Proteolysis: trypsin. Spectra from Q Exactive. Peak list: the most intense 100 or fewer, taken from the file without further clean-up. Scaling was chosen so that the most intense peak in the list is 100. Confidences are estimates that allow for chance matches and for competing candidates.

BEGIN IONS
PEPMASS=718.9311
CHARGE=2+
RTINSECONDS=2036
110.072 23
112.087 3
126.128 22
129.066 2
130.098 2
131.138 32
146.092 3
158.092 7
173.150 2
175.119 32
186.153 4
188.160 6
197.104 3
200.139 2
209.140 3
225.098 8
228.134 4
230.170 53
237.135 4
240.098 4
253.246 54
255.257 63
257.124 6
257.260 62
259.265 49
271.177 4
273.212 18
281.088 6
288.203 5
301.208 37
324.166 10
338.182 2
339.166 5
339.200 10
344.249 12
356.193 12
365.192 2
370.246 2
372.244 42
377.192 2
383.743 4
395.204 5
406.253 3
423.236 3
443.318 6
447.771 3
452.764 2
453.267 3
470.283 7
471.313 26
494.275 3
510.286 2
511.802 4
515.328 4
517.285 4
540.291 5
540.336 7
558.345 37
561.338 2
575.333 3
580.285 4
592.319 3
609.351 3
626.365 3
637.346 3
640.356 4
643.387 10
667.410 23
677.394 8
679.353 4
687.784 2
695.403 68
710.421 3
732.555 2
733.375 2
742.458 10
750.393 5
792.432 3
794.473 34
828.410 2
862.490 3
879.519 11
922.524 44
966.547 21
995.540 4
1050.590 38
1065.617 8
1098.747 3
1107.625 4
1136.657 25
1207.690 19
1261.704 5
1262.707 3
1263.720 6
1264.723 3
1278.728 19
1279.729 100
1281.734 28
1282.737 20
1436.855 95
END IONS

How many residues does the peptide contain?
It contains 11 residues.

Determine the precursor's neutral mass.
1435.848 Da; that is (m/z − 1.00728) times 2.

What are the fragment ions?
1436.855 is precursor, 695.403 is b5, 230.170 is tag ion, 922.524 is b7, 372.244 is b2, 1050.590 is b8, 301.208 is b1, 558.345 is b4, 794.473 is b6, 175.119 is y1, 131.138 is reporter, 471.313 is b3, 1136.657 is y10, 110.072 is imm. H, 667.410 is a5, 126.128 is reporter, 966.547 is y8, 273.212 is a1, 356.193 is internal VQQ, 344.249 is a2, 879.519 is y7, 324.166 is internal VSH, 643.387 is y5, 742.458 is y6, 339.200 is b5-H2O 2+, 225.098 is internal SH, 1065.617 is y9, 677.394 is b5-H2O, 540.336 is b4-H2O, 158.092 is y1-NH3, 257.124 is internal QQ, 443.318 is a3, 395.204 is internal AVSH, 288.203 is y2, 515.328 is y4, 237.135 is internal HV, 228.134 is internal VQ, 271.177 is y2-NH3, 517.285 is b8-NH3 2+, 710.421 is precursor-NH3 2+, 197.104 is internal SH-CO, 626.365 is y5-NH3, 862.490 is y7-NH3, 575.333 is b9 2+, 112.087 is imm. R-NH3, 209.140 is internal HV-CO, 423.236 is internal VSHV, 370.246 is y3-NH3, 365.192 is internal HVQ, 452.764 is b7-H2O 2+, 200.139 is internal VQ-CO

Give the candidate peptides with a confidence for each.
(+229.16)-AAVSHVQQVLR [confident, 99%]

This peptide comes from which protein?
Legumin K (LEGK, P05693, Pisum sativum), residues 300 to 310; number of other genes with the same peptide: 1.

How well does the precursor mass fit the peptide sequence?
Computed m/z 718.9304, giving +1.0 ppm error.